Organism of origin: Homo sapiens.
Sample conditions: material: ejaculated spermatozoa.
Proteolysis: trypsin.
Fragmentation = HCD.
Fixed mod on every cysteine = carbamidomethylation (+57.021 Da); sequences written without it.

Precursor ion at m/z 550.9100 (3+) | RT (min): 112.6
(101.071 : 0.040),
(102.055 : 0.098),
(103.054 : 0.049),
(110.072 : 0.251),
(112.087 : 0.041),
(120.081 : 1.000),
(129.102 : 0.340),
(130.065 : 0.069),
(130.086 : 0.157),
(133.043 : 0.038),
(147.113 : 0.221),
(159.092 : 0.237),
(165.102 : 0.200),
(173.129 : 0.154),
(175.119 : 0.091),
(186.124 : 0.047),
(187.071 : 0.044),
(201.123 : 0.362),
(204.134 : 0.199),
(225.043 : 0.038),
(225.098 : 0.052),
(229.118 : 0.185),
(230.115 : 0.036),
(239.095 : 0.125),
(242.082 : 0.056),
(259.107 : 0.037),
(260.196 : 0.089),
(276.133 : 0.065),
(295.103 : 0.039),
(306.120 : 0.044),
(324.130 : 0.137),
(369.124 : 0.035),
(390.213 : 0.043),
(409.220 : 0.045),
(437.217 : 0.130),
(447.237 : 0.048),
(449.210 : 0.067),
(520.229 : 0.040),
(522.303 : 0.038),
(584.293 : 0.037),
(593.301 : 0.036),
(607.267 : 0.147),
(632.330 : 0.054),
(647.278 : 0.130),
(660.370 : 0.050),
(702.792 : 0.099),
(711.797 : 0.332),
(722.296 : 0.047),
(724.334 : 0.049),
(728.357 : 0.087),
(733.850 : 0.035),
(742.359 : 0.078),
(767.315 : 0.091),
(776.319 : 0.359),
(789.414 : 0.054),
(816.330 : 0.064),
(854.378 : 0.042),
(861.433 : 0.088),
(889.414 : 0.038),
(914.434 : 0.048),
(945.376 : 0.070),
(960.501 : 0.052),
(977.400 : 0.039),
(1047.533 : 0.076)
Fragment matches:
147.113	y1
204.134	y2
390.213	y3
447.237	y4
607.267	y5
722.296	y6
647.278	y11²⁺
711.797	y12²⁺
776.319	y13²⁺
229.118	b2
129.102	y1-H2O
130.086	y1-NH3
186.124	y2-H2O
702.792	y12-H2O²⁺
767.315	y13-H2O²⁺
201.123	a2
102.055	immonium E
112.087	immonium R-NH3
133.043	immonium C(cam)
159.092	immonium W
Peptide call: VEECRGPTDCGWGK
Match confidence: 90%
Other candidates: none in contention
Mods: only the fixed ones | Precursor mass error: +9.4 ppm | Share of listed intensity explained: 45% | Protein match: Sperm acrosome membrane-associated protein 1 (SPACA1, Q9HBV2) | Species: Homo sapiens | Measured neutral mass: 1649.708 Da | Residues whose order the peaks leave open: C4-T8
Another precursor seems to contribute: FQTSHSVTQNEELK, charge 3, m/z 549.94; its peaks: y2 260.196, b2 276.133, y5 632.330, y7 861.433, y8 960.501, y9 1047.533